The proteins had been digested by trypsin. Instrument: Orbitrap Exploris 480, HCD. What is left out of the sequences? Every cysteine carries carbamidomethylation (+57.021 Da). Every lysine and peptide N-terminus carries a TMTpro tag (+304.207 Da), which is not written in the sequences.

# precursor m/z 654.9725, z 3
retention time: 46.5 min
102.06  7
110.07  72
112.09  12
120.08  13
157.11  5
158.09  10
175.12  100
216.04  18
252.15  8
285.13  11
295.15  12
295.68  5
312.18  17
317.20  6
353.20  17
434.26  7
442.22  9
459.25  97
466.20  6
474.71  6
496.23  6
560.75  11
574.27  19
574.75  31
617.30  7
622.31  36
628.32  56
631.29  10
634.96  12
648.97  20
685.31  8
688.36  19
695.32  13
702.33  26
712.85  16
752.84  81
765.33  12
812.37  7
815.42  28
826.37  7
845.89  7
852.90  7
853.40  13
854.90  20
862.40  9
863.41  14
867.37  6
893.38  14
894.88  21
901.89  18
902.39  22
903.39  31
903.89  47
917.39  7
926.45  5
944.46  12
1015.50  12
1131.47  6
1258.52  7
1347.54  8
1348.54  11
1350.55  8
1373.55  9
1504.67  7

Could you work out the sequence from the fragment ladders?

With a charge of 3+, the precursor at m/z 654.9725 amounts to 1961.896 Da as a neutral molecule.

For the y series, read from the C-terminus and start from water plus a proton (19.018):
y1 175.12: +156.10 = R
y2 312.18: +137.06 = H
y3 459.25: +147.07 = F
y4 574.27: +115.02 = D
y5 702.33: +128.06 = Q
y6 815.42: +113.09 = L/I
y7 944.46: +129.04 = E
y8 1015.50: +71.04 = A
y9 1258.52: +243.02 = Y(+79.97)
y10 1373.55: +115.03 = D
Taking the last y ion from MH+ leaves 589.35 = a gap consistent with E + R, or V + W, after taking off the terminal +304.21

b series, N-terminal residue first, counted from a proton (1.007):
b1 434.26: +433.25 = E with the terminal +304.21
b(n) 1504.67: +1070.41 = a gap that this step does not resolve
Delta (MH+ - H2O - last b): 440.22 = a gap that this step does not resolve

Joining the ladders at b 434.26 and y 1373.55: 156.10 = R

Peptide: ERDY(+79.97)AEIQDFHR | calculated mass: 1961.896 Da. The steps do not tell L from I, so the letters chosen there are not shown by the ladders.

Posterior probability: 99%
Identified fragments: {"immonium E": 102.06, "immonium H": 110.07, "immonium R-NH3": 112.09, "immonium F": 120.08, "y1-H2O": 157.11, "y1-NH3": 158.09, "y1": 175.12, "immonium Y(ph)": 216.04, "internal-FH": 285.13, "y2-NH3": 295.15, "b2^2": 295.68, "y2": 312.18, "b3^2": 353.20, "b1": 434.26, "y3-NH3": 442.22, "y3": 459.25, "b4-NH3^2": 466.20, "b4^2": 474.71, "y4": 574.27, "b6^2": 574.75, "parent-H3PO4^3": 622.31, "b7^2": 631.29, "parent-H2O^3": 648.97, "y5-NH3": 685.31, "b3-NH3": 688.36, "b8^2": 695.32, "y5": 702.33, "b9^2": 752.84, "y11^2": 765.33, "y6": 815.42, "b10^2": 826.37, "y7-H2O": 926.45, "y7": 944.46, "y8": 1015.50, "b6-NH3": 1131.47, "y9": 1258.52, "y10": 1373.55, "b9": 1504.67}